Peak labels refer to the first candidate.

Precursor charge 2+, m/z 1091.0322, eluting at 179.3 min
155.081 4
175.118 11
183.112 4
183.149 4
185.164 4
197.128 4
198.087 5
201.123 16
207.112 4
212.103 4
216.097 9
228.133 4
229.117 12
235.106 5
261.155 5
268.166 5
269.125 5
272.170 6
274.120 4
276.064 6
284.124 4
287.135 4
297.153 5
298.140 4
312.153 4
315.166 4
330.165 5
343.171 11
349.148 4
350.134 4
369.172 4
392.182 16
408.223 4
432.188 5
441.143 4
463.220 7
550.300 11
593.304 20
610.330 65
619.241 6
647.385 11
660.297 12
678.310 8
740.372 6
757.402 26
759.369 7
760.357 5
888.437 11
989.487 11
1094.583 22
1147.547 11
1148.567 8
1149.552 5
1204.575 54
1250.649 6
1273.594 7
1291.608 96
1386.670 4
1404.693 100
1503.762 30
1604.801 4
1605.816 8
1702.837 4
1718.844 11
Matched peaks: int. PG 155.081, y1 175.118, int. NT-H2O 198.087, a2 201.123, int. YA-CO 207.112, int. NT 216.097, b2 229.117, int. YA 235.106, int. PGI 268.166, int. ANT-H2O 269.125, int. ANT 287.135, int. NTV-H2O 297.153, int. NTV 315.166, y3 343.171, int. YAN 349.148, b3 392.182, b4 463.220, y6-NH3 593.304, y6 610.330, b6-H2O 660.297, b6 678.310, y7-NH3 740.372, y7 757.402, b7-H2O 759.369, b7-NH3 760.357, y8 888.437, y9 989.487, y11 1147.547, y12 1204.575, y13-H2O 1273.594, y13 1291.608, y14-H2O 1386.670, y14 1404.693, y15 1503.762, y16 1604.801, y17 1718.844
Best candidate: DLYANTVLSGGTTMFPGIAD[Dehydrated]R
Reliability: probable, 85%
Modified residues: dehydration on D20
Chemical formula: C96H149N25O31S
Calculated mass: 2180.0572 Da
Bonds covered: 15 of 20
Protein's organism: Schistosoma mansoni
Precursor neutral mass: 2180.050 Da

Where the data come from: Species: Schistosoma mansoni. Protein cleavage by trypsin.